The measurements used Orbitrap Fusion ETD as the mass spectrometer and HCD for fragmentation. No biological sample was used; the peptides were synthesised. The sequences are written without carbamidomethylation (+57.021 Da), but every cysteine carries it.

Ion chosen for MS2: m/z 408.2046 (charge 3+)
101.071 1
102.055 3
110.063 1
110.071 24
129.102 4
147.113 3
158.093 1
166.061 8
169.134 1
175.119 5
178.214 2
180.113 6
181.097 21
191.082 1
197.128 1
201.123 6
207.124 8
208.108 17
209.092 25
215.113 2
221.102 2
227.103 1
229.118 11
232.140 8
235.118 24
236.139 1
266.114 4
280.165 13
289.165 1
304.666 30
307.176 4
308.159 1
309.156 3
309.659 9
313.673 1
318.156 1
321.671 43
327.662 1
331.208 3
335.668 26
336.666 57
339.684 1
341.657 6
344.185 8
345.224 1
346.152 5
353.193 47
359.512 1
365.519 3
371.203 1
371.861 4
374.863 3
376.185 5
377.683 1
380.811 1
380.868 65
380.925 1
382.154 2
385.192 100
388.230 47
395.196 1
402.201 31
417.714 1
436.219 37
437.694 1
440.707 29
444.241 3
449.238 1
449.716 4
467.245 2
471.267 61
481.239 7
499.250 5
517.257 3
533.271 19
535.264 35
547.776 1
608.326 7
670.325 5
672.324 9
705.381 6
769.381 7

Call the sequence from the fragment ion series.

With m/z 408.2046 and charge 3+, the precursor has a neutral mass of 1221.592 Da.

y-ion series, C-terminus onward, starting at 19.018 (water plus a proton):
y1 175.119: +156.101 = R
y2 232.140: +57.021 = G
y3 331.208: +99.068 = V
y4 388.230: +57.022 = G
y5 535.264: +147.034 = M(+15.99)
y6 672.324: +137.060 = H
y7 769.381: +97.057 = P
MH+ minus the last y ion: 453.22 = a gap of unknown composition

These steps get as far as [453.22]PHM[Oxidation]GVGR, leaving the gaps open.

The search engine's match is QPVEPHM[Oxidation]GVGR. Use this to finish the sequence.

The gap of 453.22 is QPVE, calculated 453.222.
Peptide mass: 1221.592 Da (calculated).

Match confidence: confident
Interpreted peaks: 101.07 (a1) | 102.06 (Imm-E) | 110.07 (Imm-H) | 158.09 (y1-NH3) | 169.13 (int. PV-CO) | 175.12 (y1) | 197.13 (int. PV) | 201.12 (int. VE-CO) | 207.12 (int. PH-CO) | 208.11 (b2-H2O) | 209.09 (b2-NH3) | 215.11 (y2-NH3) | 227.10 (int. EP) | 229.12 (int. VE) | 232.14 (y2) | 235.12 (int. PH) | 304.67 (y6-CH4SO²⁺) | 307.18 (b3-H2O) | 308.16 (b3-NH3) | 331.21 (y3) | 335.67 (b6-H2O²⁺) | 336.67 (y6²⁺) | 353.19 (y7-CH4SO²⁺) | 365.52 (y10³⁺) | 371.20 (y4-NH3) | 382.15 (int. PHM[Oxidation]) | 385.19 (y7²⁺) | 388.23 (y4) | 402.20 (prec-H2O³⁺) | 417.71 (y8-CH4SO²⁺) | 436.22 (b4-H2O) | 437.69 (b8-H2O²⁺) | 440.71 (y8-H2O²⁺) | 449.72 (y8²⁺) | 467.25 (y9-CH4SO²⁺) | 471.27 (y5-CH4SO) | 499.25 (y9²⁺) | 533.27 (b5-H2O) | 535.26 (y5) | 547.78 (y10²⁺) | 608.33 (y6-CH4SO) | 670.33 (b6-H2O) | 672.32 (y6) | 705.38 (y7-CH4SO) | 769.38 (y7)